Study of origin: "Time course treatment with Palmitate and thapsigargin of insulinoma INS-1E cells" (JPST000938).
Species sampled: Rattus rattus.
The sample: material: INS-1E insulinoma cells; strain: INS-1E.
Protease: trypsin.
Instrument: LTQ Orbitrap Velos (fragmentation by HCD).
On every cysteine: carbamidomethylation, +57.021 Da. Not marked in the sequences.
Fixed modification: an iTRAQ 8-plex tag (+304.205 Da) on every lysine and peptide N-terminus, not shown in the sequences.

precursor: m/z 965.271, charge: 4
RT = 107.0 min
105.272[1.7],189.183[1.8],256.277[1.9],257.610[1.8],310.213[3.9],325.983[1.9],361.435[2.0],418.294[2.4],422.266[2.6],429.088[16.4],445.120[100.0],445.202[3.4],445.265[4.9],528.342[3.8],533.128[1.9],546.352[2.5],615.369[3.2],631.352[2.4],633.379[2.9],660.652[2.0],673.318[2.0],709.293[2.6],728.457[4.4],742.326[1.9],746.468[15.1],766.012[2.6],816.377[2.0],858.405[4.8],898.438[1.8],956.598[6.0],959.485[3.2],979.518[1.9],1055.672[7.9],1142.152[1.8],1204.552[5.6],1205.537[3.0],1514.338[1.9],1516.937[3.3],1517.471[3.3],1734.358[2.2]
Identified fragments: 858.41 y7, 1204.55 y11, 418.29 b1 +I, 546.35 b2 +Q, 633.38 b3 +S, 746.47 b4 +I, 956.60 b6 +PL, 1055.67 b7 +V, 528.34 b2-H2O, 615.37 b3-H2O, 728.46 b4-H2O, 310.21 int. PLV, 1205.54 y11 isotope
Matches:
  IQSIPLVIGQFLEAVDQNTAIVGSTTGSNYYVR (confidence 0.90)
Modifications: only the fixed ones
Chemical formula: C166[13C]7H277N44[15N]O54
Calculated mass: 3857.0518 Da
Intensity explained: 27%
Protein match: 26S proteasome regulatory subunit 6B (Psmc4, Q63570)
Protein positions: 82-114